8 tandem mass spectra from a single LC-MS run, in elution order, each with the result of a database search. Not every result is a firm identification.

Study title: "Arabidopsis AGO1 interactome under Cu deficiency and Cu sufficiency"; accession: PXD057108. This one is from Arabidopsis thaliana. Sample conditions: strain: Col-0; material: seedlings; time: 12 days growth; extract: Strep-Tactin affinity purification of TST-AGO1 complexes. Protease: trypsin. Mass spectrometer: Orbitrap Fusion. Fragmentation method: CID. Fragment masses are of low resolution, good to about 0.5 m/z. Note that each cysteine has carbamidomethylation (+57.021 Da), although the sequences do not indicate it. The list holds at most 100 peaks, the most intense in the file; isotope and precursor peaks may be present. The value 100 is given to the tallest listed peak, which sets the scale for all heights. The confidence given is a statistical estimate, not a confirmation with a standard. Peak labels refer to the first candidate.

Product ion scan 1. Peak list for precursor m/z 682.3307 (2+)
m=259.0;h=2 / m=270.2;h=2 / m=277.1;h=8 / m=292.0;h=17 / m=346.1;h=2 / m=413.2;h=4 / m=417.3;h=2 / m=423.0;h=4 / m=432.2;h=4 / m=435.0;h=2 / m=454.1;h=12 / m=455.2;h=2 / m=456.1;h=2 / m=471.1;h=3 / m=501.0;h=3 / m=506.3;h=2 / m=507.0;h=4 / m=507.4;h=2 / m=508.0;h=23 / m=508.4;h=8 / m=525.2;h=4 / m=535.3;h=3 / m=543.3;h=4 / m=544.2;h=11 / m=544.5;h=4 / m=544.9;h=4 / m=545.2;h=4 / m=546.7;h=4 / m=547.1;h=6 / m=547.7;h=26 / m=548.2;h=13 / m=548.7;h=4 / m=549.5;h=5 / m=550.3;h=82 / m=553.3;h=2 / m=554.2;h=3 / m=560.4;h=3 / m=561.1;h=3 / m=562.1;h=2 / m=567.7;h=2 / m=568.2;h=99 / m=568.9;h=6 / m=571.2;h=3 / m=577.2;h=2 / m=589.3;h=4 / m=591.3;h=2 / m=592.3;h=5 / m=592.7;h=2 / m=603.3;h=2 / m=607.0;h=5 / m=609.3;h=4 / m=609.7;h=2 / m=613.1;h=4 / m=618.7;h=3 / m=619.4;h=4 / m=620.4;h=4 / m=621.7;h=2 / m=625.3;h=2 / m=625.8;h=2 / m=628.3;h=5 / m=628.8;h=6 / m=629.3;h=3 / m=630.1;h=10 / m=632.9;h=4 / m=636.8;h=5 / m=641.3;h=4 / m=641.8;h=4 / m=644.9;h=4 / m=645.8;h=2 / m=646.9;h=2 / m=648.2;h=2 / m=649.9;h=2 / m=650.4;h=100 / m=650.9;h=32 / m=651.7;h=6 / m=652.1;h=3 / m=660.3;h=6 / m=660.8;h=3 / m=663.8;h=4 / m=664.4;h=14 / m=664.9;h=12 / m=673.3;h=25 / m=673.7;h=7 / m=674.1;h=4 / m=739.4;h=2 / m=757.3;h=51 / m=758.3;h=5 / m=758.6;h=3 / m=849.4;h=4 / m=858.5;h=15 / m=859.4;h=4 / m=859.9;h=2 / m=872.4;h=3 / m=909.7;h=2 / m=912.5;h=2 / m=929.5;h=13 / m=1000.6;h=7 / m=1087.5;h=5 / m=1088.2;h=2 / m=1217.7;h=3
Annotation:
ion	m/z
b_2	277.1
b_3-H2O	346.1
y_3	432.2
b_5	506.3
y_4-H2O	543.3
y_10 2+ or y_4-NH3	544.2
b_6-H2O	589.3
y_5	660.3
p-H2O 2+	673.3
y_6-H2O	739.4
y_6	757.3
y_6 isotope	758.3
y_7	858.5
y_7 isotope	859.4
y_8-NH3	912.5
y_8	929.5
y_9	1000.6
y_10	1087.5
b_11	1217.7
Putative peptide: M[Oxidation]ESAATPVEREK (0.99)
Elemental formula: C55H94N16O22S | Matched intensity: 20%

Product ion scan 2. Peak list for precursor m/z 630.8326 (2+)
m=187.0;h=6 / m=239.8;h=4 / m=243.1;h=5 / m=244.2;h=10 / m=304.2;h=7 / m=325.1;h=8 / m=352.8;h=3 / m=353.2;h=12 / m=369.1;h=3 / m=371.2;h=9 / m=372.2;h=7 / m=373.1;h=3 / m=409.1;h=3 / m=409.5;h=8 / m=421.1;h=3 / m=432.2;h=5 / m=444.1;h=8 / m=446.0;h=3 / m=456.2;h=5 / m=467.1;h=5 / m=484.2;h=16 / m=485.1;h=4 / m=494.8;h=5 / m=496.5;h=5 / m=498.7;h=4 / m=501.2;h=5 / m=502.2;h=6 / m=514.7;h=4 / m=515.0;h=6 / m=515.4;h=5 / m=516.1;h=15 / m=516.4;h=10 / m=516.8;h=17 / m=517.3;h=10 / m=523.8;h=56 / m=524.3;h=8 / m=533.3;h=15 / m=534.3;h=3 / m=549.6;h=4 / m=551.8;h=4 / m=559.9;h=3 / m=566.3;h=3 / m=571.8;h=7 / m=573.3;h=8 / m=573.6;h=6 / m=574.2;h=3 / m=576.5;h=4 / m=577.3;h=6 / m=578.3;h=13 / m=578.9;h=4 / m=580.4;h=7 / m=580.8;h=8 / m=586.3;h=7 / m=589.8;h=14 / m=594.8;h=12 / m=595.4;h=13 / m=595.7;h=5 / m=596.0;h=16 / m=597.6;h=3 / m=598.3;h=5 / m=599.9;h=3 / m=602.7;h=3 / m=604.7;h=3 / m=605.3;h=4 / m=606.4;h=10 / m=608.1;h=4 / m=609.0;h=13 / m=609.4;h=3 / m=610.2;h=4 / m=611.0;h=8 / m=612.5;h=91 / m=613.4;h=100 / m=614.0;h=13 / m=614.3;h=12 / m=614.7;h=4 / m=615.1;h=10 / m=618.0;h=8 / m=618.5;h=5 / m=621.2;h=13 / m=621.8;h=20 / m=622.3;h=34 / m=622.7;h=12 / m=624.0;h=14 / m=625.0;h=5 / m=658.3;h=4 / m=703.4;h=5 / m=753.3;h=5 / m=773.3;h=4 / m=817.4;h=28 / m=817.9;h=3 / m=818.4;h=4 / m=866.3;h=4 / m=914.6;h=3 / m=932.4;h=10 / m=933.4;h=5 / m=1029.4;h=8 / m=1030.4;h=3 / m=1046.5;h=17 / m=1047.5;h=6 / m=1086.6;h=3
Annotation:
ion	m/z
a_2	187.0
y_2	304.2
y_3	432.2
b_4	444.1
y_9 2+	523.8
y_4	533.3
y_4 isotope	534.3
p-H2O 2+	621.8
y_6	703.4
y_7	817.4
y_8	932.4
y_8 isotope	933.4
y_9-NH3	1029.4
y_9-NH3 isotope	1030.4
y_9	1046.5
y_9 isotope	1047.5
b_10	1086.6
Putative peptide: TLNDNGITKER (0.99)
Elemental formula: C51H89N17O20 | Matched intensity: 21%

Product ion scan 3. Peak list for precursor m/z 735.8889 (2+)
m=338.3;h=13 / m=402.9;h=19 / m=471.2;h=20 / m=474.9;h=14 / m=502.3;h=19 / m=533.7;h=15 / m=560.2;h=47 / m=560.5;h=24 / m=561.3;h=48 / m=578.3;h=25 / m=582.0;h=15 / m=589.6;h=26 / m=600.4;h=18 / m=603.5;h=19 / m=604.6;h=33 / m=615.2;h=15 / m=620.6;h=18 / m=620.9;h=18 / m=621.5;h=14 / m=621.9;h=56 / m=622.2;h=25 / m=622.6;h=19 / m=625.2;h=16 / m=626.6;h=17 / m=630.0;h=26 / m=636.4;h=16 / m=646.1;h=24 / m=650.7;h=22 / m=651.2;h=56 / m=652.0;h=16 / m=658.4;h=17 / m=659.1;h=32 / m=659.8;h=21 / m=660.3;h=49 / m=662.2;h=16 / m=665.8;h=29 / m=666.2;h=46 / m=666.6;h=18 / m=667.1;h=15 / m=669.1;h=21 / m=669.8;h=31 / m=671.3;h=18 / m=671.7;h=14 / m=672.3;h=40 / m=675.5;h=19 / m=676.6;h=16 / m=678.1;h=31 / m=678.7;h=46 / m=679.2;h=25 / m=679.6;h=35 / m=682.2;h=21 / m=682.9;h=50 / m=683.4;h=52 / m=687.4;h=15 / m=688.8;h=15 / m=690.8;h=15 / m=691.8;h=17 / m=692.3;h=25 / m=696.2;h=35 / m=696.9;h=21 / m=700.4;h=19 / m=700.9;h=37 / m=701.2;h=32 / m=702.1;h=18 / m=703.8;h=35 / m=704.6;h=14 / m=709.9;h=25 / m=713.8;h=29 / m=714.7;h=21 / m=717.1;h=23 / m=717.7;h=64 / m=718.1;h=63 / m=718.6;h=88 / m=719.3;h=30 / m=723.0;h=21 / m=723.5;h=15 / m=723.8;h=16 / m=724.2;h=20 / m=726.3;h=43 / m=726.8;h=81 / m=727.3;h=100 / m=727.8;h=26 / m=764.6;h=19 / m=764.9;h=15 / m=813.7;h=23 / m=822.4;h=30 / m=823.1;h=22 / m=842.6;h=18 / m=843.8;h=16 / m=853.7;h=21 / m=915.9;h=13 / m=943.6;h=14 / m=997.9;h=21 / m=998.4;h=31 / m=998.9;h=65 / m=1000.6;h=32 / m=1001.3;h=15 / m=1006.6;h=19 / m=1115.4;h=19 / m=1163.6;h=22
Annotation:
ion	m/z
b_4-H2O	338.3
b_5	471.2
y_4	502.3
y_6	658.4
p-H2O 2+	727.3
y_9	943.6
y_10	1000.6
y_11	1115.4
Putative peptide: KLGGDGGNNGVVVER (0.90)
Elemental formula: C60H103N21O22 | Matched intensity: 9%

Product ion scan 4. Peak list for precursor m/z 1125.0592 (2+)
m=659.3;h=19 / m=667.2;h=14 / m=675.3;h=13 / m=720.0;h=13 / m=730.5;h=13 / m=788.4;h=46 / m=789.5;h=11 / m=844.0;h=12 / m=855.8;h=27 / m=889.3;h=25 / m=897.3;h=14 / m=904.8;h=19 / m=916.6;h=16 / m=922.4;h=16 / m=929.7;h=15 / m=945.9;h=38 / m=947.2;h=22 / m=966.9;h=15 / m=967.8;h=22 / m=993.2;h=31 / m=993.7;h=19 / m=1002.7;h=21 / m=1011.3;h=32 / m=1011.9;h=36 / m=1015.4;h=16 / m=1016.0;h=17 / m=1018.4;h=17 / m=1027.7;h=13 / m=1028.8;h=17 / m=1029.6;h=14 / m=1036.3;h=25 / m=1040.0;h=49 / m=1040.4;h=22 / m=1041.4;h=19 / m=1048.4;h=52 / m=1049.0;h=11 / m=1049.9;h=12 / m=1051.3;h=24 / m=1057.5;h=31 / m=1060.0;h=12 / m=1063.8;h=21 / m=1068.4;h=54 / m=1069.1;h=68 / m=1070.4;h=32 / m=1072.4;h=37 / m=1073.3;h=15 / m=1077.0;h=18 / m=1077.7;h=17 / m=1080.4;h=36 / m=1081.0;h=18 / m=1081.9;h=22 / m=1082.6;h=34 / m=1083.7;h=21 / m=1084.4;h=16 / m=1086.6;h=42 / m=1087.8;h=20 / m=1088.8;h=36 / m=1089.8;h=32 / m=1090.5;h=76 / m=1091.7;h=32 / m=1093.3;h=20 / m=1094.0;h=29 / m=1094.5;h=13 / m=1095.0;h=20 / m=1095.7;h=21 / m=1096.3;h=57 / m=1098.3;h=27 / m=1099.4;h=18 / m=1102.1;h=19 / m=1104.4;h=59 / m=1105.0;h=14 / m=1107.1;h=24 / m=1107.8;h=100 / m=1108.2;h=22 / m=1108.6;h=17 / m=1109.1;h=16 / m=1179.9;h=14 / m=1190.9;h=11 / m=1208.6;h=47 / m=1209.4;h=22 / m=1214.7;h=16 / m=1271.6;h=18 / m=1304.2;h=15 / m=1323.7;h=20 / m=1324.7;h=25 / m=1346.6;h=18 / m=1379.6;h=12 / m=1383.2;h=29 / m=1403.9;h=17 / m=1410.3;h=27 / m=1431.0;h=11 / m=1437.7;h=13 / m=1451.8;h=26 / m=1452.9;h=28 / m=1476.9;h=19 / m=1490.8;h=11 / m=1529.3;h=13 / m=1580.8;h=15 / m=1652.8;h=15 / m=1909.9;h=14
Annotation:
ion	m/z
y_5	659.3
y_6	788.4
y_6 isotope	789.5
y_7	916.6
y_16 2+	1011.9
y_17 2+	1068.4
y_9	1208.6
y_9 isotope	1209.4
y_10	1323.7
y_11	1451.8
y_11 isotope	1452.9
y_12	1580.8
Putative peptide: NLIEQAEQDYEKEKLNER (0.90)
Elemental formula: C95H153N27O36 | Matched intensity: 14%

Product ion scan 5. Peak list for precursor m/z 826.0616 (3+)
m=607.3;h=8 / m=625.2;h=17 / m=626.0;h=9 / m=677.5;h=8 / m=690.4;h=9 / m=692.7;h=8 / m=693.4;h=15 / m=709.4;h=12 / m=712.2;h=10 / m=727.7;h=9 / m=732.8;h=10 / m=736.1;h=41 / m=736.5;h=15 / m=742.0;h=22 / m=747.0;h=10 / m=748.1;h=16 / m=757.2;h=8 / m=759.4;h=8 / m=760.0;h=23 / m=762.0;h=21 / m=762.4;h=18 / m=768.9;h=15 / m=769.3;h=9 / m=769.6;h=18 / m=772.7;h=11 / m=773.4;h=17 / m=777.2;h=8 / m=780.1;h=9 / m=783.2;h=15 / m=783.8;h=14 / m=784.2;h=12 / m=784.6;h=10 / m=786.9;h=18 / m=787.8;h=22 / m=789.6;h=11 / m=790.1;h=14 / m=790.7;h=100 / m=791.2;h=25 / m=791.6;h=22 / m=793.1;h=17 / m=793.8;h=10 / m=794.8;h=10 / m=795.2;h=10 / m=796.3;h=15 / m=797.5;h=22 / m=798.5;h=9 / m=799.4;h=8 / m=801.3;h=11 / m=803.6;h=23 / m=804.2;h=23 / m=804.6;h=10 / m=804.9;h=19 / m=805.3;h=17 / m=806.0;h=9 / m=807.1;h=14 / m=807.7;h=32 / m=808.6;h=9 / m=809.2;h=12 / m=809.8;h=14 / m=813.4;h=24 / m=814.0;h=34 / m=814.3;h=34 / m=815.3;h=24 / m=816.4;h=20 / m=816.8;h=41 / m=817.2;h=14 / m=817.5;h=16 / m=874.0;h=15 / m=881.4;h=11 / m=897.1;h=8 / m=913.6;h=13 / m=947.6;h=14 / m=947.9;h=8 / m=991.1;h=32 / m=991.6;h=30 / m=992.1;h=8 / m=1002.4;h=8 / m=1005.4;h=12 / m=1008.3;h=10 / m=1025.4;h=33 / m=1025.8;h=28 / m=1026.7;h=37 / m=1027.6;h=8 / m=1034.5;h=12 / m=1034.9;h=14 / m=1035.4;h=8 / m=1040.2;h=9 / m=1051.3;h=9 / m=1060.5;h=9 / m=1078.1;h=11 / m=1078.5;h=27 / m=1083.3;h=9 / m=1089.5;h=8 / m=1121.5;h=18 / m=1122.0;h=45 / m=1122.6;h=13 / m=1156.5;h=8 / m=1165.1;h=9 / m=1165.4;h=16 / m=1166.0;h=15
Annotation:
ion	m/z
y_13 2+	709.4
y_14 2+	760.0
b_16 2+ or y_15 2+	816.8
y_16 2+	874.0
y_17 2+	947.6
y_18 2+	991.1
y_19 2+	1034.5
y_20 2+	1078.1
y_21 2+	1122.0
y_22 2+	1165.1
Putative peptide: FSSSSSFDLTNGGSEETPFPVKR (0.90)
Elemental formula: C108H162N28O39 | Matched intensity: 13%

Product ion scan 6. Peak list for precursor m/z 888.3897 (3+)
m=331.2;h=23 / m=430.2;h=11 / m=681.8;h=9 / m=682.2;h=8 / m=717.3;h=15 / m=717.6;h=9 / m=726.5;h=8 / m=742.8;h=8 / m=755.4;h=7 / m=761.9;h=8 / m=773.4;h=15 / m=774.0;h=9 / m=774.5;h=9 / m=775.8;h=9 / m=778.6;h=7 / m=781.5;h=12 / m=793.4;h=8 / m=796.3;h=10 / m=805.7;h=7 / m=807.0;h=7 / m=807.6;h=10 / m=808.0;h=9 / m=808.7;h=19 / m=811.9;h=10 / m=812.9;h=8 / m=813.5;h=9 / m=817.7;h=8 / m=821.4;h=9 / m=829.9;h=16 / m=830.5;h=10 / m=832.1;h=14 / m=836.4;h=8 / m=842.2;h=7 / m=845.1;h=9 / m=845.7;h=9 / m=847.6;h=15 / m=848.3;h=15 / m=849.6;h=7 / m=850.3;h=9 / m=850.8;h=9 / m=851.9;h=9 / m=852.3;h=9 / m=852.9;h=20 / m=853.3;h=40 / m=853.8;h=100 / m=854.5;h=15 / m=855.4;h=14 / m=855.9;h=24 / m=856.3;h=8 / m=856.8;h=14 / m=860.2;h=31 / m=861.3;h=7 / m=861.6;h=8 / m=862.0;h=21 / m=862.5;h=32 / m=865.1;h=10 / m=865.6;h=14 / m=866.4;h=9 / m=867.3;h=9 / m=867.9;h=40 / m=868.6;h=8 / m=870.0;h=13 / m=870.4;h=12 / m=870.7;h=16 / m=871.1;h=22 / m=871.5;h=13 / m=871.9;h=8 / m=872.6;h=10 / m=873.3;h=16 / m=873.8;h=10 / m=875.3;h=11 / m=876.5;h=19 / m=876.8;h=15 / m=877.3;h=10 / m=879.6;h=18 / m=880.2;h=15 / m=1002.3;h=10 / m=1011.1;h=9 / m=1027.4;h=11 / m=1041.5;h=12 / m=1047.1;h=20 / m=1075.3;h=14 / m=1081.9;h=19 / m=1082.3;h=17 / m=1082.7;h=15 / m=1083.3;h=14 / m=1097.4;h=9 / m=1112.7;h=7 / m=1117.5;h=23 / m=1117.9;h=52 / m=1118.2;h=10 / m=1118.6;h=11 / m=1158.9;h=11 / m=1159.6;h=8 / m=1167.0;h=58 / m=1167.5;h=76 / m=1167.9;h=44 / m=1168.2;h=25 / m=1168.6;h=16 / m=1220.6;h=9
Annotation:
ion	m/z
y_4	331.2
y_5	430.2
b_15 2+	808.0
b_8-H2O	836.4
y_11-H2O	868.6
b_19 2+	1011.1
b_21 2+	1081.9
b_22 2+	1117.9
b_23 2+	1167.0
b_11	1167.5
Putative peptide: GQGYNNGYANQDSNMYATAAAAVPGAS (0.60)

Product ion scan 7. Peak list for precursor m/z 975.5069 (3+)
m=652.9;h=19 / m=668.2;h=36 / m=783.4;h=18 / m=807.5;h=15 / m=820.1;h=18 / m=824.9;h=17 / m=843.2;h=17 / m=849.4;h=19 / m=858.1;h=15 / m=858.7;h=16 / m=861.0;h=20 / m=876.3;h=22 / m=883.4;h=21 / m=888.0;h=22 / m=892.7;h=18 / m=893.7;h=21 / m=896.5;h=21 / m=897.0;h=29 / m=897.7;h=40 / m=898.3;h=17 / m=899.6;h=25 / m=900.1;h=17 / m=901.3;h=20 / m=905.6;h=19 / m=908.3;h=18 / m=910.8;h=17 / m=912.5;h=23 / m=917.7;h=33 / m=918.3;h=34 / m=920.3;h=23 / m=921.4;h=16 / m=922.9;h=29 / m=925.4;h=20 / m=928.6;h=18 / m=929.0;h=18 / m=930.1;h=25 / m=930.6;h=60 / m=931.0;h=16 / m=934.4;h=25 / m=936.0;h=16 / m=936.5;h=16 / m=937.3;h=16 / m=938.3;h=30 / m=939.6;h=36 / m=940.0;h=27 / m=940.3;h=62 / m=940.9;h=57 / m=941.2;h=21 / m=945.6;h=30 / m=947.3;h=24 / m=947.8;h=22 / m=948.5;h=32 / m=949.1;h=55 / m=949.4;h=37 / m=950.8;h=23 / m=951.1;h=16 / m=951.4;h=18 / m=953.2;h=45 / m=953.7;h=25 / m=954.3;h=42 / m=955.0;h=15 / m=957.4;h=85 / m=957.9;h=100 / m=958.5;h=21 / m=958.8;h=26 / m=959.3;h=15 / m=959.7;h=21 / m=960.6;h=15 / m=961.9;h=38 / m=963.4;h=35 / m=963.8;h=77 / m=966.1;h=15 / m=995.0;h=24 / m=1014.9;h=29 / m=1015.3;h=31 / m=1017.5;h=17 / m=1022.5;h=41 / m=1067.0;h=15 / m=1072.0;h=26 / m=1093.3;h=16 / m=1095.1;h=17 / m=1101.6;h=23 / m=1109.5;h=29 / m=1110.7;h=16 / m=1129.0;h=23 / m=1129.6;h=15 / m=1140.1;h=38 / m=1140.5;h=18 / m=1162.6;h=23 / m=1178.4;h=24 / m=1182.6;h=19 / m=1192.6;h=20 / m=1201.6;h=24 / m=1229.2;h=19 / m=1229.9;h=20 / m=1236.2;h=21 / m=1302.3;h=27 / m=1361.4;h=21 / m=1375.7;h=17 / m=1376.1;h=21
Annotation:
ion	m/z
y_6	668.2
y_7	783.4
y_8	896.5
b_20 2+	1015.3
y_10	1109.5
y_10 isotope	1110.7
b_26 2+	1302.3
b_27 2+	1375.7
Putative peptide: NLM[Oxidation]LVGDGKDATIITGSLNVIDGSTTFR (0.90)
Elemental formula: C125H210N34O44S | Matched intensity: 7%

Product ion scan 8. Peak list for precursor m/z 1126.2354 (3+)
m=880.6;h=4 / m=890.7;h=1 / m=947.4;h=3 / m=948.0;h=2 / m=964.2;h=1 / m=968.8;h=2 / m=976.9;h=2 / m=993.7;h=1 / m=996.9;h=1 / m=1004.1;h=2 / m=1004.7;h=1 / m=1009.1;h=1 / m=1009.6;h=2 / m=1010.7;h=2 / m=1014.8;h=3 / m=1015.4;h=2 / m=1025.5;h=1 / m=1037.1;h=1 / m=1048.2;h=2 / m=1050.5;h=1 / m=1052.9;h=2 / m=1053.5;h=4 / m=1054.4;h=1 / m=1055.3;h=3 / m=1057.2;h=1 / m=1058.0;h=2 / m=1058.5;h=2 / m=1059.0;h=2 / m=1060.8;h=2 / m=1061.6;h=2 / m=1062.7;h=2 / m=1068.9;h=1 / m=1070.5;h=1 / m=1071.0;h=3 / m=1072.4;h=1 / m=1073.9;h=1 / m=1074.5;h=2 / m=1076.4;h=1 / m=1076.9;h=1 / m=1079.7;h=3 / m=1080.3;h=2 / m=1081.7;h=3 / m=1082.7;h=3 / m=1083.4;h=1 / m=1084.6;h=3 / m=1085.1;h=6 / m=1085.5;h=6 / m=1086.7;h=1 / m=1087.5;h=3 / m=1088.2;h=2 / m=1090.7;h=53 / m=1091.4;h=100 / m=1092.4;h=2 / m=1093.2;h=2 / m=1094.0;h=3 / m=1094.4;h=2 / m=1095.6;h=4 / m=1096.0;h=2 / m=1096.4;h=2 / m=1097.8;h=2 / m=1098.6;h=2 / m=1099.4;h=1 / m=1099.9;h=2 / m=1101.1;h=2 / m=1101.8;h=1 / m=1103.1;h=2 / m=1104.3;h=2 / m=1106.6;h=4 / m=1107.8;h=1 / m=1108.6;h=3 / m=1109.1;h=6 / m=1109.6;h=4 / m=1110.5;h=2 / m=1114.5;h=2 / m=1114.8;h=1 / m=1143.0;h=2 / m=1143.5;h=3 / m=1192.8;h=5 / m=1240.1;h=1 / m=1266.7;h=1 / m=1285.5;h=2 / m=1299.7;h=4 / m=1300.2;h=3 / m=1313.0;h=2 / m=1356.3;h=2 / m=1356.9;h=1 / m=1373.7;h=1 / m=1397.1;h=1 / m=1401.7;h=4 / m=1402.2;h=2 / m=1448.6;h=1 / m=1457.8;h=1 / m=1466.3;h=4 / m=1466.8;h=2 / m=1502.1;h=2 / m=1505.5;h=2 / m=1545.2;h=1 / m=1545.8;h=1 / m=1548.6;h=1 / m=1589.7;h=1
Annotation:
ion	m/z
y_8	880.6
y_18 2+	1004.1
y_9	1009.6
y_9 isotope	1010.7
y_10-H2O	1090.7
y_30-H2O 3+	1091.4
y_10	1108.6
y_21 2+	1192.8
Putative peptide: SSLSAEGFDVVYDINGREAEEVEPILEALPK (0.99)
Elemental formula: C149H234N36O53 | Matched intensity: 47%